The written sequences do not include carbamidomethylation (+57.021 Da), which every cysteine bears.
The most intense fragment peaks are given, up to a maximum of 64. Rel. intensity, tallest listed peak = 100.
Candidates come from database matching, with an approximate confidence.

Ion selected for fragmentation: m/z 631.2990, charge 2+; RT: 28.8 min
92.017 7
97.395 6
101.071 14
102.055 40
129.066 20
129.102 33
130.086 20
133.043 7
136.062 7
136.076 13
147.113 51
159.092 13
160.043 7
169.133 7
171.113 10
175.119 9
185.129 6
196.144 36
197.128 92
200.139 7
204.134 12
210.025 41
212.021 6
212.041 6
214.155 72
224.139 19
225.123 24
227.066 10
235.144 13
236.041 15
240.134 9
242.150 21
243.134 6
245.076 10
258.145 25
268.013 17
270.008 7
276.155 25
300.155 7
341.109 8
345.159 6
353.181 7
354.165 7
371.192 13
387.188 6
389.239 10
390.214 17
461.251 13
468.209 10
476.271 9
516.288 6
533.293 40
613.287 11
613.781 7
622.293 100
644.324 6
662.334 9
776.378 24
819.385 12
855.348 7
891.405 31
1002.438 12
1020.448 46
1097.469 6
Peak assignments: 101.071 -> a1+, 102.055 -> E immonium, 129.102 -> y1-H2O+, 130.086 -> y1-NH3+, 147.113 -> y1+, 214.155 -> a2+, 224.139 -> b2-H2O+, 225.123 -> b2-NH3+, 227.066 -> int ED-H2O, 242.150 -> b2+, 243.134 -> int IE, 245.076 -> int ED, 258.145 -> y2-H2O+, 276.155 -> y2+, 353.181 -> b3-H2O+, 354.165 -> b3-NH3+, 371.192 -> b3+, 387.188 -> int EGSL, 389.239 -> y3+, 468.209 -> b4-H2O+, 476.271 -> y4+, 533.293 -> y5+, 622.293 -> precursor-H2O++, 644.324 -> y6-H2O+, 662.334 -> y6+, 776.378 -> y7+, 855.348 -> b8-H2O+, 891.405 -> y8+, 1002.438 -> y9-H2O+, 1020.448 -> y9+, 1097.469 -> b10-H2O+
Hits:
1) QIEDNEGSLEK (prob. 0.99)
Modified residues: none; Molecular formula: C51H84N14O23; Intensity explained: 61%; Bonds covered: 9 of 10; Protein's organism: Porites lobata; Observed mass: 1260.583 Da; Stretches of unproven order: Q1-I2

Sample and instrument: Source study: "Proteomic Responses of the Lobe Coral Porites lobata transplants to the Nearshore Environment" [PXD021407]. Taxonomy: Porites lobata. Enzyme: trypsin. Instrument and fragmentation method: Q Exactive, HCD.